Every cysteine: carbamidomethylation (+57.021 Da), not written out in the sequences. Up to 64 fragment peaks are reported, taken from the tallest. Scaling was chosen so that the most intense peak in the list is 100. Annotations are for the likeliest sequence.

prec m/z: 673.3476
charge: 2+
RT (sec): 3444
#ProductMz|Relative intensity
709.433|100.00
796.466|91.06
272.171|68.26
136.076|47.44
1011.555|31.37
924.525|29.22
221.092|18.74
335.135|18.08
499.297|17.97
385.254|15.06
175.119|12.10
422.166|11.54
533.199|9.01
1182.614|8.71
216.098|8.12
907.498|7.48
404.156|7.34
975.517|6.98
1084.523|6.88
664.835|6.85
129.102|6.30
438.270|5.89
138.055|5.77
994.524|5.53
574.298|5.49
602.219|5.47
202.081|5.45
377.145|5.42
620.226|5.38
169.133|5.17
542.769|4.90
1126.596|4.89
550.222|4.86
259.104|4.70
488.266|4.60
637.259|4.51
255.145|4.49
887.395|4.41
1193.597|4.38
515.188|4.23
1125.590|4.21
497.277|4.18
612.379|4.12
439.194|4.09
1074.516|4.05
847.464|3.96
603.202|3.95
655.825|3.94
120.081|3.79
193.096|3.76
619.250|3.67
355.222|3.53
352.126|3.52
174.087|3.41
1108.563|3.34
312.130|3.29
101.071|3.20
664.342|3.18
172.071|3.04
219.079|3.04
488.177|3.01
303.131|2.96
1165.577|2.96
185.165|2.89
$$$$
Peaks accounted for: 175.119 y1, 272.171 y2, 385.254 y3, 499.297 y4, 612.379 y5, 709.433 y6, 355.222 y6²⁺, 796.466 y7, 924.525 y8, 1011.555 y9, 1125.590 y10, 1182.614 y11, 221.092 b2, 335.135 b3, 422.166 b4, 550.222 b5, 637.259 b6, 1074.516 b10, 255.145 y2-NH3, 907.498 y8-NH3, 994.524 y9-NH3, 497.277 y9-H2O²⁺, 1108.563 y10-NH3, 1165.577 y11-NH3, 404.156 b4-H2O, 533.199 b5-NH3, 619.250 b6-H2O, 620.226 b6-NH3, 193.096 a2, 664.342 parent-H2O²⁺, 664.835 parent-NH3²⁺, 172.071 GN internal, 174.087 NS-CO internal, 202.081 NS internal, 216.098 SQ internal, 259.104 GNS internal, 303.131 SQS internal, 438.270 PINI internal, 101.071 Q immonium, 136.076 Y immonium, 1126.596 y10 isotope
Peptide call: YGNSQSPINIPR
How sure: high
Mods: none | Molecular formula: C58H92N18O19 | Error: +1.5 ppm | Matched intensity: 85% | Protein match: Alpha-carbonic anhydrase domain-containing protein (MARPO_0063s0074, A0A2R6WRR0) | Precursor neutral mass: 1344.681 Da | Stretches of unproven order: none

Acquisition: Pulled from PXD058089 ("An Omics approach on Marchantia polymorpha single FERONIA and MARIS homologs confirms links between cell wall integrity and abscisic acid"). The material is from Marchantia polymorpha. Sample details: run type: fraction series; material: thallus with rhizoids; pooled conditions: Tak-1, Tak-2, Mpfer-1, Mpmri-1; extract: strong cation exchange fractionation; fraction: SCX fraction 7. Digestion of the proteins employed trypsin. The peptide ions were fragmented by HCD; the mass spectrometer was Q Exactive Plus.